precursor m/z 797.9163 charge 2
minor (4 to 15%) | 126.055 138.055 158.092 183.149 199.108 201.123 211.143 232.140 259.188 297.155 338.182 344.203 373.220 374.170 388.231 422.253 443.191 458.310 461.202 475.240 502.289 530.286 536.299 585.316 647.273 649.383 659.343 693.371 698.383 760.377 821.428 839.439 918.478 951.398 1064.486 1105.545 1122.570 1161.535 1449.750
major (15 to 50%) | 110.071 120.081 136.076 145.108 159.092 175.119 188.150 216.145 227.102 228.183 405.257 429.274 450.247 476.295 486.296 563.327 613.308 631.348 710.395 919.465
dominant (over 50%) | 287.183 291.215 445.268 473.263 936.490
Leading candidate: (itraq4)-AAWWPEFSANK(itraq4)
Posterior probability: 99%
Formula: C71[13C]6H107N17[15N]2O18 | Monoisotopic mass: 1593.8183 Da | Bonds covered: 10 of 10 | Source protein: Peroxisomal acyl-coenzyme A oxidase 3 (Acox3, Q9EPL9) | Residues: 680-690 | Protein's organism: Mus musculus | Neutral mass: 1593.818 Da | Stretches of unproven order: none
Peak annotations:
  120.081 F immonium
  145.108 intact tag
  159.092 W immonium
  188.150 a1
  199.108 PE-CO internal
  216.145 b1
  227.102 PE internal
  259.188 a2
  287.183 b2
  291.215 y1
  374.170 PEF internal
  388.231 y2-NH3
  405.257 y2
  445.268 a3
  461.202 PEFS internal
  473.263 b3
  476.295 y3
  563.327 y4
  631.348 a4
  659.343 b4
  693.371 y5-NH3
  710.395 y5
  821.428 y6-H2O
  839.439 y6
  918.478 y7-H2O
  919.465 y7-NH3
  936.490 y7
  1105.545 y8-NH3
  1122.570 y8

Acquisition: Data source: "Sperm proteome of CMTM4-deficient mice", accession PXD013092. Source organism: Mus musculus. Conditions of this sample: material: sperm; itraq mix: Cmtm4 knockout and wild type. The protein sample was treated with trypsin for digestion. Data were collected on Q Exactive.